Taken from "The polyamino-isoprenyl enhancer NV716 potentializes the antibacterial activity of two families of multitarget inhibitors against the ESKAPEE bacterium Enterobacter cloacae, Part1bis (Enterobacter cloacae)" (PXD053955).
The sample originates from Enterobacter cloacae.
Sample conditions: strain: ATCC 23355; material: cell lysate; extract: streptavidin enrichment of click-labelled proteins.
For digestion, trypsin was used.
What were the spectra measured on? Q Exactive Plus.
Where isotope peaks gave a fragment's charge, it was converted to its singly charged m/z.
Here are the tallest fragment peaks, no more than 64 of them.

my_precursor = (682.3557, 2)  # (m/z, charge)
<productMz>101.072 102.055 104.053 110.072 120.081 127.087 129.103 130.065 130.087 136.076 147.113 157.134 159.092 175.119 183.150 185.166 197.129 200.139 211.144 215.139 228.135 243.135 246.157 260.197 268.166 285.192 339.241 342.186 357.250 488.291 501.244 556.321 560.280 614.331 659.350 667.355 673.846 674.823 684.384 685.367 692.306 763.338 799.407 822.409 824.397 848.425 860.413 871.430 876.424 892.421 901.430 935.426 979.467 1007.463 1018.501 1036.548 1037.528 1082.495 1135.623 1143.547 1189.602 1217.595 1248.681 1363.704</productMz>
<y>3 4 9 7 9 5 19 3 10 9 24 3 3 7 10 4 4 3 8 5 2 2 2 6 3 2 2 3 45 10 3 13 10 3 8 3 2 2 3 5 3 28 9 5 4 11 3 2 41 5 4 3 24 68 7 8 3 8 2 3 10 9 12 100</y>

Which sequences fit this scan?
1. DREYQAIMPLK (prob. 0.99)

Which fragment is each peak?
y1 = 147.113 | y2 = 260.197 | y3 = 357.250 | y4 = 488.291 | y10 = 1248.681 | b5 = 692.306 | b6 = 763.338 | b7 = 876.424 | b8 = 1007.463 | b10 = 1217.595 | y1-H2O = 129.103 | y1-NH3 = 130.087 | y3-H2O = 339.241 | a7 = 848.425 | a8 = 979.467 | a10 = 1189.602 | precursor-NH3^2+ = 673.846 | precursor = 1363.704 | internal PL-CO = 183.150 | internal PL = 211.144 | internal IMP = 342.186 | immonium Q = 101.072 | immonium E = 102.055 | immonium M = 104.053 | immonium Y = 136.076

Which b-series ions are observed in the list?
b5, b6, b7, b8 and b10.

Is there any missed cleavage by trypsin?
Missed cleavage count: 1; located after R2.

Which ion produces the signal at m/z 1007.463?
The ion b8 accounts for m/z 1007.463: the first 8 residues (DREYQAIM), charge 1+.

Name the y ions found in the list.
y1, y2, y3, y4 and y10.